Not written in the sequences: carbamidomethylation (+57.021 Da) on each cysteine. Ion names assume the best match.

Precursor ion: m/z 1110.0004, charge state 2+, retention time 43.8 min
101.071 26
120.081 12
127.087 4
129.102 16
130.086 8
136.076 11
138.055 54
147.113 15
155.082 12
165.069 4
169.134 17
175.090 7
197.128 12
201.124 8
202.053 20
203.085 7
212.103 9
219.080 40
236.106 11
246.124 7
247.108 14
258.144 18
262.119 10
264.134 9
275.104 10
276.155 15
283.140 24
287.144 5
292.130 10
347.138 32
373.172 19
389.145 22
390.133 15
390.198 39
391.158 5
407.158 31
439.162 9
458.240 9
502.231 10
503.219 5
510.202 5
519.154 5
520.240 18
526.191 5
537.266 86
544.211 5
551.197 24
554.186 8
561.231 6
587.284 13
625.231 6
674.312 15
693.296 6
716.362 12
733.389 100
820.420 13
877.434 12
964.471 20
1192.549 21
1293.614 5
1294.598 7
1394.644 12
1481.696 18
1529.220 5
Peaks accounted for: 147.113 -> y1, 276.155 -> y2, 390.198 -> y3, 537.266 -> y4, 733.389 -> y6, 820.420 -> y7, 877.434 -> y8, 964.471 -> y9, 1192.549 -> y12, 1293.614 -> y13, 1394.644 -> y14, 1481.696 -> y15, 219.080 -> b2, 347.138 -> b3, 510.202 -> b4, 625.231 -> b5, 129.102 -> y1-H2O, 130.086 -> y1-NH3, 258.144 -> y2-H2O, 373.172 -> y3-NH3, 520.240 -> y4-NH3, 716.362 -> y6-NH3, 155.082 -> b2-CH4SO, 283.140 -> b3-CH4SO, 561.231 -> b5-CH4SO, 674.312 -> b6-CH4SO, 169.134 -> internal PV-CO, 197.128 -> internal PV, 201.124 -> internal LS, 262.119 -> internal FN, 264.134 -> internal QY-CO, 292.130 -> internal QY, 391.158 -> internal FNE, 407.158 -> internal QYD, 439.162 -> internal M(ox)QY, 458.240 -> internal PVFN, 587.284 -> internal PVFNE, 101.071 -> immonium Q, 120.081 -> immonium F, 136.076 -> immonium Y
Rank 1: AM(ox)QYDLSTTGGNSGSPVFNEK
Match confidence: 99%
Modifications: oxidation on M2
Formula: C93H143N25O36S
Calculated mass: 2217.9848 Da
Precursor mass error: +0.6 ppm
Share of listed intensity explained: 74%
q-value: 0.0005
Protein: Glutamyl endopeptidase (sspA, P0C1U8)
Location: 225-245
Protein's organism: Staphylococcus aureus
Specificity: one end was not made by the enzyme

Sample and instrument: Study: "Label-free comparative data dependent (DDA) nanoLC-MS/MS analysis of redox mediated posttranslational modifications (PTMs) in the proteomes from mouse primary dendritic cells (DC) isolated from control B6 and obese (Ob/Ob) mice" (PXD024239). The biological source of the sample is Mus musculus. Proteins were subjected to digestion with trypsin. The mass spectrometer used for acquisition was Q Exactive HF.